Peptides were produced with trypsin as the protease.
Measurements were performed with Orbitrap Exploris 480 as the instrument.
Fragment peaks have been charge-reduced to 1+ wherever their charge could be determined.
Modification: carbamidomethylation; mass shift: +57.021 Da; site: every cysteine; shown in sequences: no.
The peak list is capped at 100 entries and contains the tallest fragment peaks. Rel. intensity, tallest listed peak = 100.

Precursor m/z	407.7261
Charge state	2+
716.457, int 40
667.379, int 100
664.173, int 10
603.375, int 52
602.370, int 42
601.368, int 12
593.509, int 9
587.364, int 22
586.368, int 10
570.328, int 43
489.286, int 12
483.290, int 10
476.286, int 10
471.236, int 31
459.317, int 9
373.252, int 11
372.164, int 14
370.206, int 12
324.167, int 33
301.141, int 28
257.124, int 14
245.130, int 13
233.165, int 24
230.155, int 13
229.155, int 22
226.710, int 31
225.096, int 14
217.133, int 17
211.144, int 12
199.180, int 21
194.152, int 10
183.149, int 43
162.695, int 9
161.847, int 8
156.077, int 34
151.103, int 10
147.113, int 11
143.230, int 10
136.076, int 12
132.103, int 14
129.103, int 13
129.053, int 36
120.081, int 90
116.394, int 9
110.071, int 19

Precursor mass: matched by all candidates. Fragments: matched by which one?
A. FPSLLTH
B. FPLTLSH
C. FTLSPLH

A - FPSLLTH.

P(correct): 0.99
Fragment annotation:
* 110.071 = imm(H)
* 120.081 = imm(F)
* 156.077 = y1
* 217.133 = a2
* 245.130 = b2
* 257.124 = y2
* 370.206 = y3
* 483.290 = y4
* 570.328 = y5
* 667.379 = y6